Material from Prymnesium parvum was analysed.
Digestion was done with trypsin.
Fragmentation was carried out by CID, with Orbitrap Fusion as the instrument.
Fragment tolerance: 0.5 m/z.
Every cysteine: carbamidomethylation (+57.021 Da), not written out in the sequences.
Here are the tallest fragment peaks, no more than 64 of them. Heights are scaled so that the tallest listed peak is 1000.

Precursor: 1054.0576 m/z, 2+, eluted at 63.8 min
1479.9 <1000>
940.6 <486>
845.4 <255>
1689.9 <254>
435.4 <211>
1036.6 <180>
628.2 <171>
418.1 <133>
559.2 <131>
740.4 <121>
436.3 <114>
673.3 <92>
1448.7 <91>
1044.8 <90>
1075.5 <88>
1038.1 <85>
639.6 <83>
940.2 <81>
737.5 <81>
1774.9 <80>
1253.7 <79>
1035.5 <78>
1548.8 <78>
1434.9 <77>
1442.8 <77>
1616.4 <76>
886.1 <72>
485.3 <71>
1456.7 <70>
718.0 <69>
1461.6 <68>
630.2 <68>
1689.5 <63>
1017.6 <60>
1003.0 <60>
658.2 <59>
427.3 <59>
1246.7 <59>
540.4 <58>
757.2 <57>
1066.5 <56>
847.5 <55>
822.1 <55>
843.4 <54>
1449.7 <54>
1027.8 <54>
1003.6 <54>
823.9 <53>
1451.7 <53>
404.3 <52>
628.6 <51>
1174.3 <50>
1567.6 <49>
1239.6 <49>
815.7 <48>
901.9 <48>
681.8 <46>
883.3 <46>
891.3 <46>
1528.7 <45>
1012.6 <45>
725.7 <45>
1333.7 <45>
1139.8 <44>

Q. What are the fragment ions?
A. 418.1 is b(4), 559.2 is y(5), 628.2 is b(6), 673.3 is y(6), 740.4 is y(14)++, 843.4 is y(8), 845.4 is y(16)++, 940.6 is y(9), 1044.8 is precursor-H2O++, 1246.7 is b(12)-H2O, 1253.7 is y(12), 1434.9 is b(14), 1479.9 is y(14), 1548.8 is b(15), 1689.9 is y(16), 1774.9 is b(17)

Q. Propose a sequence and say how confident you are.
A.
1. FAAQPIPENAKPGLNPEVSK (0.99)